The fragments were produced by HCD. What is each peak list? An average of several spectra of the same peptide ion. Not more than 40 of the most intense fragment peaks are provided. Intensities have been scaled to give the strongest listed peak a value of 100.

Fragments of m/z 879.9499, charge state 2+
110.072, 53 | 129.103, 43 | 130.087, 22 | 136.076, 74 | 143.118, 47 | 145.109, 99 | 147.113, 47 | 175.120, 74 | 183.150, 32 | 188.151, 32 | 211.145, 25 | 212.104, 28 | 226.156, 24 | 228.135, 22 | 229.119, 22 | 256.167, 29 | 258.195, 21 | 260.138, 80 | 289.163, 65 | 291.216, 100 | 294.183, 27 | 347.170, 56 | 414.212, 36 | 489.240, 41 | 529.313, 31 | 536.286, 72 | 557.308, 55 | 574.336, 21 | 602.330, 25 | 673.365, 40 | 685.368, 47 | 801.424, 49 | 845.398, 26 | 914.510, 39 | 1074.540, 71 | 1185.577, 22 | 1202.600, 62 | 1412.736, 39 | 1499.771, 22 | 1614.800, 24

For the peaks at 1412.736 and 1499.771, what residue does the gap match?
The step is 87.035; serine (S) has residue mass 87.032 and matches it.

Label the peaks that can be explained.
145.109: whole tag
175.120: y1
183.150: PI-CO internal
211.145: PI internal
256.167: AIA internal
260.138: b1
289.163: y2
347.170: b2
489.240: y4
529.313: a4
557.308: b4
602.330: y5
673.365: y6
685.368: b5
801.424: y7
845.398: b6
914.510: y8
1074.540: y9
1185.577: y10-NH3
1202.600: y10
1412.736: y12
1499.771: y13

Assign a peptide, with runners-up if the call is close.
[iTRAQ4plex]-DSPIQC[Carbamidomethyl]IQAIAENR (confident)

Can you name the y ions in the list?
y1, y2, y4, y5, y6, y7, y8, y9, y10, y12 and y13.

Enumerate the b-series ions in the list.
b1, b2, b4, b5 and b6.